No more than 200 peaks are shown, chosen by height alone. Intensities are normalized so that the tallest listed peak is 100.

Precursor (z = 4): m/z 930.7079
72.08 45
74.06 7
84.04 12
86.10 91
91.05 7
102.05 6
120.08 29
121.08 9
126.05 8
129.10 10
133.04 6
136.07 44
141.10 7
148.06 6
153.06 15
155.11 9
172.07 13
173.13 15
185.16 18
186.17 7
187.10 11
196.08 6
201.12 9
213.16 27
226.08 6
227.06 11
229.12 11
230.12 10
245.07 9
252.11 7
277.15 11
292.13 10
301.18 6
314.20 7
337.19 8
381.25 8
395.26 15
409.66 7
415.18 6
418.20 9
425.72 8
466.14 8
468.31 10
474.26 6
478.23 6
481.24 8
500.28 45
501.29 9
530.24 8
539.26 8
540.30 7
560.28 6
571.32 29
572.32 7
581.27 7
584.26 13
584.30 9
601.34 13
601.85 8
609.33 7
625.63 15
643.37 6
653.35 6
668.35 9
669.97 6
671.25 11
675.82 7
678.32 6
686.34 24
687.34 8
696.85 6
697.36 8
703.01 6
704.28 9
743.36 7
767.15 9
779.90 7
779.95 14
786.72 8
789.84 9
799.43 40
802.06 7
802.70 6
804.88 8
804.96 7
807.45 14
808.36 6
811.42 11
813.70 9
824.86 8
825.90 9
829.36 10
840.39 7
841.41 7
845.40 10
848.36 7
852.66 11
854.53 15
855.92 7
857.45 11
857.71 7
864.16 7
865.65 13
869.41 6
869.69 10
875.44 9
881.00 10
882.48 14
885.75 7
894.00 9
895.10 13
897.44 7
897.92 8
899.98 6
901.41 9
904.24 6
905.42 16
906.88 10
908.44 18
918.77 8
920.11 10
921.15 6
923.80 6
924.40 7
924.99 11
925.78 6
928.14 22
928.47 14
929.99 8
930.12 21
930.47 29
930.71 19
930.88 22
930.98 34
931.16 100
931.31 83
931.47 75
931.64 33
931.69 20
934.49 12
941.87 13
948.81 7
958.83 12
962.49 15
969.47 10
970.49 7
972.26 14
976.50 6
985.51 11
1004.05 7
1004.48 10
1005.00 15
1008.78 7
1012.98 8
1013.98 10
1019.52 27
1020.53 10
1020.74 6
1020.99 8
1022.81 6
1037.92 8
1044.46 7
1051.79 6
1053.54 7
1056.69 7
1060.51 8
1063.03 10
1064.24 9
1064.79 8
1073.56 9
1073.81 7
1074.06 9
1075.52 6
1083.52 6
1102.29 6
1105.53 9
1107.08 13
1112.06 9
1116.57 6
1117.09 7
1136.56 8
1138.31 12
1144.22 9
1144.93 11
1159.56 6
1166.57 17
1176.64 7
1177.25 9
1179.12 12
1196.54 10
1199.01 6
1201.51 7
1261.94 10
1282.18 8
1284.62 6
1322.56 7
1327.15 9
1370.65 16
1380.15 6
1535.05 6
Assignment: LVTVEEGFPQHGVGAEICASVVEDSFGYLDAPVER - 90%
Chemical formula: C165H251N41O55S
Monoisotopic mass: 3718.7825 Da
Protein: Pyruvate dehydrogenase E1 component subunit beta (L484_017497, W9QLJ3)
Protein positions: 73-107
Measured neutral mass: 3718.802 Da
Fragment assignments:
500.28 y4
571.32 y5
686.34 y6
799.43 y7
962.49 y8
1019.52 y9
1166.57 y10
213.16 b2
314.20 b3
875.44 b8
697.36 b13^2+
825.90 b16^2+
969.47 b19^2+
1012.98 b20^2+
1112.06 b22^2+
675.82 y12-H2O^2+
395.26 b4-H2O
653.35 b6-H2O
857.45 b8-H2O
1083.52 b10-NH3
1004.48 b20-NH3^2+
1370.65 b27-H2O^2+
185.16 a2
415.18 int. VEEG
481.24 int. FGYL
72.08 imm V
84.04 imm E-H2O
86.10 imm L/I
102.05 imm E
120.08 imm F
136.07 imm Y
501.29 y4 13C
572.32 y5 13C
1020.53 y9 13C

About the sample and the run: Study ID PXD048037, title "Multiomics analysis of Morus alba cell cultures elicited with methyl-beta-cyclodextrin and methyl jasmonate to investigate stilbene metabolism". This one is from Morus alba. Experimental condition: material: suspension culture cells; extract: total protein, phenol extraction, tryptic digest. For digestion, trypsin was used. Spectra were acquired by CID fragmentation; the instrument was 6550 iFunnel Q-TOF LC/MS.